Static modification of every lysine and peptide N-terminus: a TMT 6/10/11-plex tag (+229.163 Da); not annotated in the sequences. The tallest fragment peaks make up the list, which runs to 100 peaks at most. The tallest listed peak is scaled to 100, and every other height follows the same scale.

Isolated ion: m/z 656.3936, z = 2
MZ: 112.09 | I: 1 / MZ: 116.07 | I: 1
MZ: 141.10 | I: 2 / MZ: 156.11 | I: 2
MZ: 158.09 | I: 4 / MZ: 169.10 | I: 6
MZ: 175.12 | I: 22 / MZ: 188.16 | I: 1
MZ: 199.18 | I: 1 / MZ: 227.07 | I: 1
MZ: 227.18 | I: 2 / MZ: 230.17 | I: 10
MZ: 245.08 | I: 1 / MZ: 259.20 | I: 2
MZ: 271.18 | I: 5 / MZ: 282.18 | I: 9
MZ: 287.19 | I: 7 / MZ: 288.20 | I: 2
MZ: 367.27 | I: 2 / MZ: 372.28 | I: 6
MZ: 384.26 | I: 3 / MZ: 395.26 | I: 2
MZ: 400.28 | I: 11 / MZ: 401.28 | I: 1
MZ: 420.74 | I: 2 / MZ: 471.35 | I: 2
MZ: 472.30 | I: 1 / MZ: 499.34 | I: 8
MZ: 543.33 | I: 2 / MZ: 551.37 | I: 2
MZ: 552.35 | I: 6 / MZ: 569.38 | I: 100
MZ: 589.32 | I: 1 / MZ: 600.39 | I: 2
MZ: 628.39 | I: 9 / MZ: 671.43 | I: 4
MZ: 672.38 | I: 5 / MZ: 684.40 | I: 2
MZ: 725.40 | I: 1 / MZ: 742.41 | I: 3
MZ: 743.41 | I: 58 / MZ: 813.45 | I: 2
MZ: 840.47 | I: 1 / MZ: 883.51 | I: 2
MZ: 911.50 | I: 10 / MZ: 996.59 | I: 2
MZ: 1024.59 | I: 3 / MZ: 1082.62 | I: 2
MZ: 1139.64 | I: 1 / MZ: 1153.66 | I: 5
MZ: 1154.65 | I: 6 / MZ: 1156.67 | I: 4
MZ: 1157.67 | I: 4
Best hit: GLVEDPALLR, 0.99
PTMs: only the fixed ones; Calculated monoisotopic mass: 1310.7761 Da; Precursor mass error: -2.6 ppm; Backbone bonds with an ion: 9 of 9; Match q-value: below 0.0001; Protein match: NADH dehydrogenase [ubiquinone] 1 beta subcomplex subunit 4 (NDUFB4, A0A5F5Q3R4); Residues: 58-67; Organism: Equus caballus; Neutral mass: 1310.773 Da; Order taken from the database: none
Fragment annotation:
y1	175.12
y2	288.20
y3	401.28
y5	569.38
y6	684.40
y7	813.45
b1	287.19
b2	400.28
b3	499.34
b4	628.39
b5	743.41
b6	840.47
b7	911.50
b8	1024.59
y1-NH3	158.09
y2-NH3	271.18
y3-NH3	384.26
y5-NH3	552.35
b5-H2O	725.40
a1	259.20
a2	372.28
a3	471.35
a4	600.39
a7	883.51
a8	996.59
internal-PA-CO	141.10
internal-PA	169.10
internal-LL-CO	199.18
internal-ED-H2O	227.07
internal-LL	227.18
internal-ED	245.08
internal-PAL	282.18
internal-PALL	395.26
immonium R-NH3	112.09
cleaved tag	230.17

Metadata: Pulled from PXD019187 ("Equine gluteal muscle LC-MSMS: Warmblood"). Organism of origin: Equus caballus. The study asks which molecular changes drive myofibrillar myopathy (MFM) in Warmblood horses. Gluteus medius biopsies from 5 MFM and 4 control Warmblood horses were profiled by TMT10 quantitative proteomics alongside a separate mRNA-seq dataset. The digesting enzyme was trypsin. MS/MS acquired on Q Exactive HF.